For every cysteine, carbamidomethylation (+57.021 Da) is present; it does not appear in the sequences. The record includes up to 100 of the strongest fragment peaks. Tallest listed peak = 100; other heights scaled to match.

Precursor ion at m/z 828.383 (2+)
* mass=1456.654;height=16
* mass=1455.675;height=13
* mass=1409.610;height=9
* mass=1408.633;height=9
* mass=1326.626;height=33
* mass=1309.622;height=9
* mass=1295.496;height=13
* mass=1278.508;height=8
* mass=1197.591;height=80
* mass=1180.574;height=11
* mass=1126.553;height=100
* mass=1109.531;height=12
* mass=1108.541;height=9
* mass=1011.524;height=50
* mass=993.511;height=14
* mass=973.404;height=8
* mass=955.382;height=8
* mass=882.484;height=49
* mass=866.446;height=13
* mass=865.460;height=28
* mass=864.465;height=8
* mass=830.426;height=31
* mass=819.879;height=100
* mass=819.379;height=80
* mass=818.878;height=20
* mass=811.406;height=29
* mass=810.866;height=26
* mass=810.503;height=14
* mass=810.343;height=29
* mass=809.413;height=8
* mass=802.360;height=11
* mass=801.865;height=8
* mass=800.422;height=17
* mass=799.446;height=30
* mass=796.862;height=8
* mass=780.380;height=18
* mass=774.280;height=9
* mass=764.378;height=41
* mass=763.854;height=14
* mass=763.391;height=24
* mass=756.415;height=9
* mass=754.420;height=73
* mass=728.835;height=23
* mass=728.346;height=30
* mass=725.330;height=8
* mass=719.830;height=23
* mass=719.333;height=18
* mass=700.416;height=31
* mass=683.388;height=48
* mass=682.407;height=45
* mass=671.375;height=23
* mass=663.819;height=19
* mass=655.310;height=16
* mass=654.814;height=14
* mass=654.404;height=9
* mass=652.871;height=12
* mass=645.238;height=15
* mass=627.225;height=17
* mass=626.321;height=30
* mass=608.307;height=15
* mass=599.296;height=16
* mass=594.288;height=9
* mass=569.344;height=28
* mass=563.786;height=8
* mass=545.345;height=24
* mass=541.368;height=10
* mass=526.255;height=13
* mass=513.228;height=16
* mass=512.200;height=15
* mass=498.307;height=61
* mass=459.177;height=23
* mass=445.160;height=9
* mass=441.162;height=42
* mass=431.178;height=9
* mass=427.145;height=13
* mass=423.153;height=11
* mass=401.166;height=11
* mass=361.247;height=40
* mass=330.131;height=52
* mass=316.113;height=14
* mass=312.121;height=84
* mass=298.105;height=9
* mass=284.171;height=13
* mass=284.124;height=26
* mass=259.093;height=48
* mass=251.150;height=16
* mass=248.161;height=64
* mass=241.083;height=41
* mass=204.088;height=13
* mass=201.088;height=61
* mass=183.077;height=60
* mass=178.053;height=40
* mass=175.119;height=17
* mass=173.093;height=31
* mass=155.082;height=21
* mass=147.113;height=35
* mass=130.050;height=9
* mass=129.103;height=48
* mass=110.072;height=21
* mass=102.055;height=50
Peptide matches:
* Q(deam)AEEADEQANAHLTK: high
Modifications: deamidation on Q1 | Share of listed intensity explained: 69% | Protein match: Myosin-3 (Myh3, P13541) | Taxon: Mus musculus | Observed mass: 1654.751 Da | Stretches of unproven order: none
Marked peaks:
| m/z | ion |
|---|---|
| 819.88 | prec-NH3++ |
| 1126.55 | y10 |
| 312.12 | b3-H2O |
| 819.38 | prec-H2O++ |
| 1197.59 | y11 |
| 754.42 | y7 |
| 248.16 | y2 |
| 201.09 | b2 |
| 498.31 | y4 |
| 183.08 | b2-H2O |
| 330.13 | b3 |
| 102.06 | a1 |
| 1011.52 | y9 |
| 882.48 | y8 |
| 683.39 | y6 |
| 129.10 | y1-H2O |
| 259.09 | EE internal |
| 441.16 | b4-H2O |
| 241.08 | EE-H2O internal |
| 361.25 | y3 |
| 147.11 | y1 |
| 1326.63 | y12 |
| 173.09 | a2 |
| 728.35 | y13++ |
| 865.46 | y8-NH3 |
| 569.34 | y5 |
| 719.83 | y13-NH3++ |
| 459.18 | b4 |
| 110.07 | imm H |
| 663.82 | y12++ |
| 719.33 | y13-H2O++ |
| 627.23 | b6-H2O |
| 655.31 | y12-NH3++ |
| 599.30 | y11++ |
| 251.15 | HL internal |
| 512.20 | b5-H2O |
| 645.24 | b6 |
| 993.51 | y9-H2O |
| 763.85 | y14++ |
| 316.11 | EAD internal |
| 654.81 | y12-H2O++ |
| 1455.68 | y13 |
| 1109.53 | y10-NH3 |
| 401.17 | AEEA internal |
| 1180.57 | y11-NH3 |
| 298.11 | EAD-H2O internal |
| 1108.54 | y10-H2O |
| 1309.62 | y12-NH3 |
| 774.28 | b7 |
| 445.16 | EEAD internal |
| 431.18 | a4 |
| 864.47 | y8-H2O |
| 955.38 | b9-H2O |
| 1278.51 | b12-NH3 |
| 563.79 | y10++ |

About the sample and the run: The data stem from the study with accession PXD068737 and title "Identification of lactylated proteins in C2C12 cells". The sample was obtained from Mus musculus. The study examines a lactate-responsive subtype of mitochondria-derived vesicles in mouse C2C12 muscle cells. Cells treated with lactate were lysed and lactylated proteins were enriched by immunoprecipitation with an anti-lactyl-lysine antibody and identified by LC-MS/MS. A single immunoprecipitation run is deposited. Recorded for this sample: strain: C2C12; material: cells; treatment: lactate; dose: 50 mM; extract: anti-lactyl-lysine immunoprecipitation. Enzyme used for proteolysis: trypsin. Acquisition details: instrument Orbitrap Exploris 480, fragmentation HCD.